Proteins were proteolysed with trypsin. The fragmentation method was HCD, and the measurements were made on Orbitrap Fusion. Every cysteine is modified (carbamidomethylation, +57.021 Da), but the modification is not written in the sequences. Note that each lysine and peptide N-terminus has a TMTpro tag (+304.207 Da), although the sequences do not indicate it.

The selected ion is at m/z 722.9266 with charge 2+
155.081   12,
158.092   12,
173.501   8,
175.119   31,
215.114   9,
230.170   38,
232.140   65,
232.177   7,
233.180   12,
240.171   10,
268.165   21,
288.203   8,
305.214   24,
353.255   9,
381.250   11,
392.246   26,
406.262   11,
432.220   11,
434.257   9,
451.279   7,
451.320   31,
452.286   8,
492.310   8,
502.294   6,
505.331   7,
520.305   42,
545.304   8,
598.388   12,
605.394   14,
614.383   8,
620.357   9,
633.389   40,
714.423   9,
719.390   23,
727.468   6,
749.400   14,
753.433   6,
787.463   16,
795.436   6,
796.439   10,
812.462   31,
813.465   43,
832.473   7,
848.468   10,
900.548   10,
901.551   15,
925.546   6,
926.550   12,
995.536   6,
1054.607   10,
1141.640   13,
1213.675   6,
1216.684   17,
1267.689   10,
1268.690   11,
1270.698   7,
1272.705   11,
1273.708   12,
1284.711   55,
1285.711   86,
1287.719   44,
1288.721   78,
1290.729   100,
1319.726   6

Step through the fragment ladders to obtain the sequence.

Precursor m/z 722.9266, charge 2+, neutral mass 1443.839 Da.

y ions, from the C-terminus, starting at water plus a proton (19.018):
y1 175.119: +156.101 = R
y2 232.140: +57.021 = G
y4 432.220: +200.080 = a gap that fits A + E (order open)
y5 545.304: +113.084 = L/I
y? 812.462: +267.158 = an unread stretch
y? 925.546: +113.084 = L/I
Going from the last y ion to the whole peptide (MH+): 519.30 = a gap that fits N + T, or Q + S, after taking off the terminal +304.21 (order open)

Take a proton (1.007) as the start and read the b series from the N-terminus:
b1 392.246: +391.239 = S with the terminal +304.21
b2 520.305: +128.059 = Q
b3 633.389: +113.084 = L/I
b5 787.463: +154.074 = a gap that fits G + P (order open)
b6 900.548: +113.085 = L/I

That gives SQL<gap 154.074>LL<gap 200.080>GR; these steps do not settle the rest. Leu and Ile weigh the same, so both are written L.

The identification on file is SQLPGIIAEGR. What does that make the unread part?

The gap of 154.074 is PG, calculated 154.074.
The gap of 200.080 is AE, calculated 200.080.
Calculated mass 1443.837 Da; observed 1443.839 Da.

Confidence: 99%
Fragment assignments: 175.119 = y1, 232.140 = y2, 432.220 = y4, 545.304 = y5, 812.462 = y8, 925.546 = y9, 392.246 = b1, 520.305 = b2, 633.389 = b3, 787.463 = b5, 900.548 = b6, 158.092 = y1-NH3, 215.114 = y2-NH3, 795.436 = y8-NH3, 502.294 = b2-H2O, 492.310 = a2, 605.394 = a3, 268.165 = int. LPG, 381.250 = int. LPGI, 452.286 = int. PGIIA, 305.214 = tag ion